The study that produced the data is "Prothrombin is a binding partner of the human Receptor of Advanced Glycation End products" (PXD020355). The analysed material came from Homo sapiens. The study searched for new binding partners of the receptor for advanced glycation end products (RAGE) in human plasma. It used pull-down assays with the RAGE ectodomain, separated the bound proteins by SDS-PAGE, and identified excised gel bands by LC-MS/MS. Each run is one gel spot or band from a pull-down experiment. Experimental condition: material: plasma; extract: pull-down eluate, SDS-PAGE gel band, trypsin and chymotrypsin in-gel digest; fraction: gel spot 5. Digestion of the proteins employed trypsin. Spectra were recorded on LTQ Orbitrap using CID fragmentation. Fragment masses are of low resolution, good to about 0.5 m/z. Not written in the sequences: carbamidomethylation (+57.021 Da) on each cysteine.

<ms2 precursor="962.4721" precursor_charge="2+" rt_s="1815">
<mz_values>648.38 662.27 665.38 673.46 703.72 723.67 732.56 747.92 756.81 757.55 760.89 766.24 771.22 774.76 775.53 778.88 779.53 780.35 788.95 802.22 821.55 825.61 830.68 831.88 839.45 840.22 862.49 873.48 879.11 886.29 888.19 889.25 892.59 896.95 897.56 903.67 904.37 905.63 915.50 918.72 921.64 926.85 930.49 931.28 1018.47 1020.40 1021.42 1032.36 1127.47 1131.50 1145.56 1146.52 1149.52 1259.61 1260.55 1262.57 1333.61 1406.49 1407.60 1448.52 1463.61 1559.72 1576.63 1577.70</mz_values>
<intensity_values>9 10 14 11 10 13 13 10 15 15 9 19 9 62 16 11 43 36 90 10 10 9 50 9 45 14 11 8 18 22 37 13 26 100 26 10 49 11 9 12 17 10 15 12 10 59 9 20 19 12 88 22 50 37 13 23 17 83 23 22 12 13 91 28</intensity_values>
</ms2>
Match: AEFQDALEKLNM(ox)GITDL
Estimated probability: 0.99
Modified residues: oxidation on M12
Formula: C83H134N20O30S
Calculated monoisotopic mass: 1922.9295 Da
Cleavages seen: 15 of 16
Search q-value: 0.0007
Residues whose order the peaks leave open: I14-T15
Ions assigned: 662.27 -> b6, 665.38 -> y6, 779.53 -> y7, 788.95 -> y14++ or b14++, 839.45 -> b15++, 862.49 -> y15++, 886.29 -> b8-H2O, 896.95 -> b16++, 904.37 -> b8, 926.85 -> y16++, 1020.40 -> y9, 1021.42 -> y9 isotope, 1032.36 -> b9, 1127.47 -> b10-H2O, 1131.50 -> y10-H2O, 1145.56 -> b10, 1146.52 -> b10 isotope, 1149.52 -> y10, 1259.61 -> b11, 1260.55 -> b11 isotope, 1262.57 -> y11, 1333.61 -> y12, 1406.49 -> b12, 1407.60 -> b12 isotope, 1448.52 -> y13, 1463.61 -> b13, 1559.72 -> b14-NH3 or y14-NH3, 1576.63 -> y14, 1577.70 -> y14 isotope